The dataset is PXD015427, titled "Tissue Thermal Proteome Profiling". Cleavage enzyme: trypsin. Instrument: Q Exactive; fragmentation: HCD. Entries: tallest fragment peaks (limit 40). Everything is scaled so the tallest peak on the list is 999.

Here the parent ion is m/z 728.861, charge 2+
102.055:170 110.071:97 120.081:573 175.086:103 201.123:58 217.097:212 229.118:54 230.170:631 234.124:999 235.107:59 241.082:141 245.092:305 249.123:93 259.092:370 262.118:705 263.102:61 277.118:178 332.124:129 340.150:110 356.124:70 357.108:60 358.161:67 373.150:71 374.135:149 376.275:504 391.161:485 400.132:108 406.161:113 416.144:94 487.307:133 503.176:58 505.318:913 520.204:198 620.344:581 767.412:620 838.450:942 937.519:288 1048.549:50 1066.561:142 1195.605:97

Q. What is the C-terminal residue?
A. The residue is lysine (K).

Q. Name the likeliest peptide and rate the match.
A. NFEEVAFDEK(tmt) (0.99)

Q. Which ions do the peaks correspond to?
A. 376.275 = y1, 505.318 = y2, 620.344 = y3, 767.412 = y4, 838.450 = y5, 937.519 = y6, 1066.561 = y7, 1195.605 = y8, 262.118 = b2, 391.161 = b3, 520.204 = b4, 487.307 = y2-H2O, 1048.549 = y7-H2O, 245.092 = b2-NH3, 373.150 = b3-H2O, 374.135 = b3-NH3, 503.176 = b4-NH3, 234.124 = a2, 201.123 = int(EV-CO), 229.118 = int(EV), 235.107 = int(FD-CO), 241.082 = int(EE-H2O), 249.123 = int(FE-CO), 259.092 = int(EE), 263.102 = int(FD), 277.118 = int(FE), 340.150 = int(EEV-H2O), 358.161 = int(EEV), 406.161 = int(FEE), 102.055 = imm. E, 120.081 = imm. F, 230.170 = tag ion

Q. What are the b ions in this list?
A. b2, b3 and b4.

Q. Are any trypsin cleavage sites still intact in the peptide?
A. Missed cleavages: none.

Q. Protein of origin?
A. Protein disulfide-isomerase (P4hb, P04785), residues 378 to 387.

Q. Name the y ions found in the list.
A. y1, y2, y3, y4, y5, y6, y7 and y8.